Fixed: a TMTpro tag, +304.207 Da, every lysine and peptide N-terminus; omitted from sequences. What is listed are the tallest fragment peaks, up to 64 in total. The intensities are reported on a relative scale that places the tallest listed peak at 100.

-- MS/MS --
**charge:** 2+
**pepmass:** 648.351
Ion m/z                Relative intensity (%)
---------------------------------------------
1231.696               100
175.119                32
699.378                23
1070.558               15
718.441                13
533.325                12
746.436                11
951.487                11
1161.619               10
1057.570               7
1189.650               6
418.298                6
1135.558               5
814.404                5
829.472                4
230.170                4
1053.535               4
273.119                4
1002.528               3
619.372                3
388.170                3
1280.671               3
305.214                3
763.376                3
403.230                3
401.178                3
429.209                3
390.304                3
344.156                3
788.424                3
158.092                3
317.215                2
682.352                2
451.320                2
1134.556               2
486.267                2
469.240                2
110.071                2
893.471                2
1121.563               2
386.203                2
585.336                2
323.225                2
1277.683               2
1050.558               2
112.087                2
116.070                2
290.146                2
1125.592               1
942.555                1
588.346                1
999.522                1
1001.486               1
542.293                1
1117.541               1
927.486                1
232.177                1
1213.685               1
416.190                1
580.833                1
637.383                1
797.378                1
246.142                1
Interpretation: LDNVM[+15.9949]LDR (99%)
Elemental formula: C48[13C]7H95N13[15N]2O18S | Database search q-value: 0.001 | Protein match: Protein kinase C delta type (Prkcd, P28867) | Location: 474-481 | Precursor neutral mass: 1294.687 Da | Order not fixed by the main ion series: N3-V4
Peak labels:
imm. R-NH3	112.087
y1-NH3	158.092
y1	175.119
y2-NH3	273.119
y2	290.146
tag ion	305.214
y3-NH3	386.203
a1	390.304
y3	403.230
b1	418.298
y4-CH4SO	486.267
b2	533.325
y5-CH4SO	585.336
a3	619.372
y6-CH4SO	699.378
a4	718.441
b4	746.436
y6	763.376
y7-CH4SO	814.404
b5-CH4SO	829.472
b5	893.471
b6-CH4SO	942.555

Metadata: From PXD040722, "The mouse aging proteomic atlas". Organism(s): Mus musculus. Protease for the digest: trypsin. MS/MS acquired on Orbitrap Fusion Lumos.